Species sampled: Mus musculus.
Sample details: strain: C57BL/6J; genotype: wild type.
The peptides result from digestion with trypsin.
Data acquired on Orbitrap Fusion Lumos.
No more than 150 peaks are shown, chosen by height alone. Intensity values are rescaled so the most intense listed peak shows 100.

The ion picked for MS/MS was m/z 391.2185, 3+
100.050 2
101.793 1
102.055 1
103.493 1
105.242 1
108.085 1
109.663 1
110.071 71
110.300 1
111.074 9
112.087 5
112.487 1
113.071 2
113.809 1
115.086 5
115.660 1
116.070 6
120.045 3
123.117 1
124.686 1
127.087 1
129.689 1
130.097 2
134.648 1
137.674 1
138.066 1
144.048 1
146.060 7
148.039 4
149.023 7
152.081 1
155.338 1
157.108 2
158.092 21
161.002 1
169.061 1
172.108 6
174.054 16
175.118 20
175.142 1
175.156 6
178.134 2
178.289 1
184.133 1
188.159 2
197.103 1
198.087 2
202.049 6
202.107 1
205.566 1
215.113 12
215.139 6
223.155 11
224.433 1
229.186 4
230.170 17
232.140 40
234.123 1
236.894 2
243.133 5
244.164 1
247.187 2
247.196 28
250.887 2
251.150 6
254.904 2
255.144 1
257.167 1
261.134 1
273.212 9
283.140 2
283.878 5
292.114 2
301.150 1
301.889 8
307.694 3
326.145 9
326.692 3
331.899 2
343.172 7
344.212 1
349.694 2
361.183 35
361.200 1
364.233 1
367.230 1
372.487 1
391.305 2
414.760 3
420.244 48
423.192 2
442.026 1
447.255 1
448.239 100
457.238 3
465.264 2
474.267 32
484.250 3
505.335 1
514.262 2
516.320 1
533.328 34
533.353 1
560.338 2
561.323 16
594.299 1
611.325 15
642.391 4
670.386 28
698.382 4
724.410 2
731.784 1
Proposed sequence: [TMT6plex]-W[Dioxidation]IHIEGR (90%)
PTMs: a TMT 6/10/11-plex tag on the N-terminus and dioxidation on W1
Theoretical neutral mass: 1170.6348 Da
Matched intensity: 71%
Cleavages seen: 6 of 6
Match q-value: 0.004
Taxon: Mus musculus
Assignments:
| m/z | ion |
|---|---|
| 102.055 | immonium E |
| 110.071 | immonium H |
| 111.074 | immonium H M+1 |
| 112.087 | immonium R-NH3 |
| 157.108 | y1-H2O |
| 158.092 | y1-NH3 |
| 175.118 | y1 |
| 215.113 | y2-NH3 |
| 215.139 | IE-CO internal |
| 223.155 | IH-CO internal |
| 230.170 | intact tag |
| 232.140 | y2 |
| 243.133 | IE internal |
| 251.150 | IH internal |
| 343.172 | y3-H2O |
| 349.694 | b3++ |
| 361.183 | y3 |
| 364.233 | IHI internal |
| 420.244 | a1 |
| 448.239 | b1 |
| 457.238 | y4-NH3 |
| 474.267 | y4 |
| 533.328 | a2 |
| 561.323 | b2 |
| 594.299 | y5-NH3 |
| 611.325 | y5 |
| 670.386 | a3 |
| 698.382 | b3 |
| 724.410 | y6 |